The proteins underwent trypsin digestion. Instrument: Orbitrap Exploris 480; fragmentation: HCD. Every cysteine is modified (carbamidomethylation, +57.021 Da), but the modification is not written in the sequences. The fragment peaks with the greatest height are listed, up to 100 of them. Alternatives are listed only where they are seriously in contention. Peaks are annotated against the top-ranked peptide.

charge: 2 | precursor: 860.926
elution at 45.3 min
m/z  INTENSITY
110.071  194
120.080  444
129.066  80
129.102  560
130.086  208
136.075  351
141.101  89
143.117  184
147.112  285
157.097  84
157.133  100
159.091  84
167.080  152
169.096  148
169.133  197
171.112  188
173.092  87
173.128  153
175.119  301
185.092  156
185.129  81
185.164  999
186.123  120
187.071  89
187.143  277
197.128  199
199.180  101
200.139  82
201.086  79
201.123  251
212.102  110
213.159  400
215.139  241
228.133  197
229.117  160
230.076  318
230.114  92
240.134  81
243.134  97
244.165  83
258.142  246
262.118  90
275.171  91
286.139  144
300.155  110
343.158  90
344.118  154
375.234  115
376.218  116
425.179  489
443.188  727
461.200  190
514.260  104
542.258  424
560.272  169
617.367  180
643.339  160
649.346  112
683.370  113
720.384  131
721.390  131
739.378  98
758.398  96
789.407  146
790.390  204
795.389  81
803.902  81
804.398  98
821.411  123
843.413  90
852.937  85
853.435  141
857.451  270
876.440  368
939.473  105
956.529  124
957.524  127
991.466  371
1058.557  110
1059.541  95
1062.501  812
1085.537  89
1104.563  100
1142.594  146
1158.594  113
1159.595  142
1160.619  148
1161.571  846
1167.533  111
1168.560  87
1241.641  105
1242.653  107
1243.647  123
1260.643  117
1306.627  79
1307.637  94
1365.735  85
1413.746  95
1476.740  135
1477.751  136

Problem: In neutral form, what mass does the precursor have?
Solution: The value is 1719.837 Da, the product of (m/z − 1.00728) and 2.

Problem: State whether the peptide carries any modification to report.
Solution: Yes: cyclisation to pyroglutamate on the N-terminus.

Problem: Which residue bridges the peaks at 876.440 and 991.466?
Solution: The difference is 115.026, which corresponds to aspartate (D), residue mass 115.027.

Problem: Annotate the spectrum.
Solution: y1 175.119; y3 375.234; y5 617.367; y7 789.407; y8 876.440; y9 991.466; y10 1062.501; y11 1161.571; y12 1260.643; b4 461.200; b5 560.272; b4-H2O 443.188; b5-H2O 542.258; internal-VAD 286.139; immonium F 120.080

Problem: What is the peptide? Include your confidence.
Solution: (-17.03)-QFTTVVADSGDIESIR, firm, 99%
Looks chimeric with: VINDNFGIVEGLM(+15.99)TTVHATTATQK, charge 3, m/z 859.44; its peaks: y1 147.112; b2 213.159; y2 275.171; y3 376.218; y6 649.346; y7 720.384; y8 857.451